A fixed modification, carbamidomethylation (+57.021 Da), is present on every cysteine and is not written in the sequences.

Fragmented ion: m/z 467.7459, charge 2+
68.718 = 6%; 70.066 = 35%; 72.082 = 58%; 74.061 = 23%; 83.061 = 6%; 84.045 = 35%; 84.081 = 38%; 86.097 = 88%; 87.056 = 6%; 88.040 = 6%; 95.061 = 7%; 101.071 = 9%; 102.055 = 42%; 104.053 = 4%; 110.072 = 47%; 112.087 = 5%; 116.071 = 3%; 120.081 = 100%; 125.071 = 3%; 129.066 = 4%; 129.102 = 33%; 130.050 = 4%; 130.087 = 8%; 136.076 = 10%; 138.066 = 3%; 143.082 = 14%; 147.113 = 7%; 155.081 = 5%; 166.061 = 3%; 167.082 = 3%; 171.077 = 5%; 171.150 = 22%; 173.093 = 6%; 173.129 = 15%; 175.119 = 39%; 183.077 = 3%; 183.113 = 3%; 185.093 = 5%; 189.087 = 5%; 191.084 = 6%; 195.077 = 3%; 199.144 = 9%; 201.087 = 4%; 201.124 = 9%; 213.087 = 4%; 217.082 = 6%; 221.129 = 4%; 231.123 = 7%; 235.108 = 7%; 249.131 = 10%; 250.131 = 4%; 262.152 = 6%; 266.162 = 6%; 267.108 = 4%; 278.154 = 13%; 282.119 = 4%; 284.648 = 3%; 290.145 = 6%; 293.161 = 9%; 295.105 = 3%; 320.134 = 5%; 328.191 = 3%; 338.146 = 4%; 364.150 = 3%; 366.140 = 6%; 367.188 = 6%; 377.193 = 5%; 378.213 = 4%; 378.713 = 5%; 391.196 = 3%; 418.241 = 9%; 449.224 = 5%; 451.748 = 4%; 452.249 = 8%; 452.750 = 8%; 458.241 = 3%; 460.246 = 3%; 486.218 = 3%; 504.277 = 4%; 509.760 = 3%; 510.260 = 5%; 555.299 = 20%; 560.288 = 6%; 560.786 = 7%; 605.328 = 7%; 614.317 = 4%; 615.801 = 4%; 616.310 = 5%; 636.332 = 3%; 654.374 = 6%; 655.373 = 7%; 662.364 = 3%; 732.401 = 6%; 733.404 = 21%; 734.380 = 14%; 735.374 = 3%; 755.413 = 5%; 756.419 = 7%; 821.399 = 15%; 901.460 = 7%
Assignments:
ion	m/z
y1	175.119
y2	262.152
y3	391.196
y4	504.277
y5	605.328
y6	734.380
y7	821.399
b2	201.124
b2-18	183.113
a2	173.129
Imm-T	74.061
Imm-E-18	84.045
Imm-L/I	86.097
Imm-E	102.055
Imm-R-17	112.087
Possible sequences:
- ISETLESR | 50%
- ISETIESR | 50%
Observed mass: 933.477 Da

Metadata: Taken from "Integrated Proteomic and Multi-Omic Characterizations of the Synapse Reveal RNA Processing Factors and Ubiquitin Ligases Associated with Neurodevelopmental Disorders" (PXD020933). The study covers Homo sapiens and Mus musculus. The sample: strain: hiPSC-derived induced neurons; material: induced neurons; time: 3 weeks; extract: postsynaptic density fraction. Cleavage enzyme: trypsin. Instrument: Q Exactive (fragmentation by HCD).